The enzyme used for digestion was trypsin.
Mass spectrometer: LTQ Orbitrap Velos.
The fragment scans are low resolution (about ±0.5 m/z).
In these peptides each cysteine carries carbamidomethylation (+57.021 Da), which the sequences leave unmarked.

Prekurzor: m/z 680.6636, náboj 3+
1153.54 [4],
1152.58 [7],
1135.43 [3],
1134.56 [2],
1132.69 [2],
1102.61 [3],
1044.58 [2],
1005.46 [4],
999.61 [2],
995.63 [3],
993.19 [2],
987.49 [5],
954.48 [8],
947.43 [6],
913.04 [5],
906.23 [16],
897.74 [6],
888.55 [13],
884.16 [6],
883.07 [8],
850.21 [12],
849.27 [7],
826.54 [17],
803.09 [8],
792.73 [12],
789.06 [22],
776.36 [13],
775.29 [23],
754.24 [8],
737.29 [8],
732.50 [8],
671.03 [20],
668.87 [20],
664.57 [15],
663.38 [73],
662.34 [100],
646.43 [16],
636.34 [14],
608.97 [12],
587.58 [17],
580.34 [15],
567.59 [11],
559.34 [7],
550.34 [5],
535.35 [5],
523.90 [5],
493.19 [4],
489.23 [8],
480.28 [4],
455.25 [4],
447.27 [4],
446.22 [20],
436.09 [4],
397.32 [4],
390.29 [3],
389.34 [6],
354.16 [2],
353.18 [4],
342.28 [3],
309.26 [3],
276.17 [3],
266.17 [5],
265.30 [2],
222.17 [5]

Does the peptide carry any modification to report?
Nope.

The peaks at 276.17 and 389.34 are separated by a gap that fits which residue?
Subtraction gives 113.17, which matches the residue mass of leucine or isoleucine (L/I) (113.08).

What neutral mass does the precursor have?
Applying (m/z − 1.00728) × 3 yields 2038.969 Da.

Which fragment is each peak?
276.17 = y2 | 389.34 = y3 | 446.22 = y4 | 447.27 = y4 isotope | 559.34 = y5 | 646.43 = y6 | 668.87 = y12++ | 775.29 = y7 | 776.36 = y7 isotope | 789.06 = b15-H2O++ | 803.09 = b8 | 826.54 = b16++ | 883.07 = b17++ | 888.55 = y8 | 913.04 = y17++ | 947.43 = b18++ | 1005.46 = b10 | 1152.58 = b11 | 1153.54 = b11 isotope

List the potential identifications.
SQQADSSVDSFLESLGLEK [firm, 99%]

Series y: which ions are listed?
y2, y3, y4, y5, y6, y7, y8, y12 and y17.

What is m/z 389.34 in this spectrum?
Ion y3 is the peak at m/z 389.34: the last 3 residues (LEK), charge 1+.